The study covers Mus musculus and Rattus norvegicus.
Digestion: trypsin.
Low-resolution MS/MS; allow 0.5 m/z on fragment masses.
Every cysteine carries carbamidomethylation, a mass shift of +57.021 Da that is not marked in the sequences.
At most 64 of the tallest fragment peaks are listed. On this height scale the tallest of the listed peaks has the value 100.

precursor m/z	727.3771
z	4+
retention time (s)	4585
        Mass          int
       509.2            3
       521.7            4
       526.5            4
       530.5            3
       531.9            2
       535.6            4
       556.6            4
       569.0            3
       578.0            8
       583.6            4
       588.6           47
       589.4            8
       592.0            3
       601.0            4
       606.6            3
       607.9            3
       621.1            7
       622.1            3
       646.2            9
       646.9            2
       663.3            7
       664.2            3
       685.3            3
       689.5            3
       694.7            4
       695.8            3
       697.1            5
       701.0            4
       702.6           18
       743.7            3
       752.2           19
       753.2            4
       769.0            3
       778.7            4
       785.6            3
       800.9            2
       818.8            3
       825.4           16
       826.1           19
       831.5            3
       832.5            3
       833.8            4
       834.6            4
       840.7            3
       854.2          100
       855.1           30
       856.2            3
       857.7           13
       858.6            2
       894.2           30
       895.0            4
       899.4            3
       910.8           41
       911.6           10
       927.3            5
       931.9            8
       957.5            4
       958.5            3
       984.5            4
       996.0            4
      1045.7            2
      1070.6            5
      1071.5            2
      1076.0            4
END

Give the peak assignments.
663.3 y5; 588.6 y9(2+); 825.4 y13(2+); 854.2 y14(2+) +G; 910.8 y15(2+) +L; 894.2 y23(3+); 857.7 b16-H2O(2+); 646.2 y10(2+) or y5-NH3; 702.6 y11(2+) or b13(2+); 752.2 y12(2+) or b14(2+); 664.2 y5 13C

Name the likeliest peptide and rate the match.
QVGNKTECGLLGFVLDLRQDYEPVR (prob. 0.99)

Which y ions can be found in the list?
y5, y9, y13, y14, y15 and y23.

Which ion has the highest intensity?
The ion at m/z 854.2 is y14(2+), corresponding to the last 14 residues (GFVLDLRQDYEPVR), charge 2+.

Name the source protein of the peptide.
Plasma membrane calcium-transporting ATPase 2 (Atp2b2, Q9R0K7, Mus musculus), residues 519 to 543; the same sequence is also encoded elsewhere (other genes: 1).